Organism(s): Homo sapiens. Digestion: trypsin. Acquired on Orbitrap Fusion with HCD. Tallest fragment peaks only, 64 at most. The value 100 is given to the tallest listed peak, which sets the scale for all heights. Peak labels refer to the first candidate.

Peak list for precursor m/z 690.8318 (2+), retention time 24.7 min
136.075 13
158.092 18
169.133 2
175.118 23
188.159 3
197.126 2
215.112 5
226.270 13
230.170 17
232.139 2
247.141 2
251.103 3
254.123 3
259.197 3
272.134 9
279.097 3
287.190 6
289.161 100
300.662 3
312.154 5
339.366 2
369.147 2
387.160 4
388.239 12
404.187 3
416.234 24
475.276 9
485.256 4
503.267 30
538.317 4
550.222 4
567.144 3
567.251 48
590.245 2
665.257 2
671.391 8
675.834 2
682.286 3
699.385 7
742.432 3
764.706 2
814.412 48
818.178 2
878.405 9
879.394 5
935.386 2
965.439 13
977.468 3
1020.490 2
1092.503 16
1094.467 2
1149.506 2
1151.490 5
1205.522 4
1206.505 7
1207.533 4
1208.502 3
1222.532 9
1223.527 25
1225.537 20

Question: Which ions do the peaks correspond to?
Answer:
y1 175.118
y2 232.139
y3 289.161
y4 404.187
y5 567.251
y6 682.286
y8 878.405
y9 965.439
y10 1094.467
b1 287.190
b2 416.234
b3 503.267
b5 699.385
b6 814.412
b7 977.468
b8 1092.503
y1-NH3 158.092
y2-NH3 215.112
y3-NH3 272.134
y4-NH3 387.160
y5-NH3 550.222
y6-NH3 665.257
b3-H2O 485.256
a1 259.197
a2 388.239
a3 475.276
a5 671.391
internal-PV-CO 169.133
internal-PV 197.126
internal-DY-CO 251.103
internal-DY 279.097
internal-PVD 312.154
internal-PVDYD 590.245
Imm-Y 136.075
whole tag 230.170

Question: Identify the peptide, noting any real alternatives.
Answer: (+229.16)-GESPVDYDGGR, 0.99

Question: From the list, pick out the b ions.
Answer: b1, b2, b3, b5, b6, b7 and b8.

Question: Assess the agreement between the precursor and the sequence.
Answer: Using the theoretical m/z of 690.8333, one obtains an error of -2.1 ppm.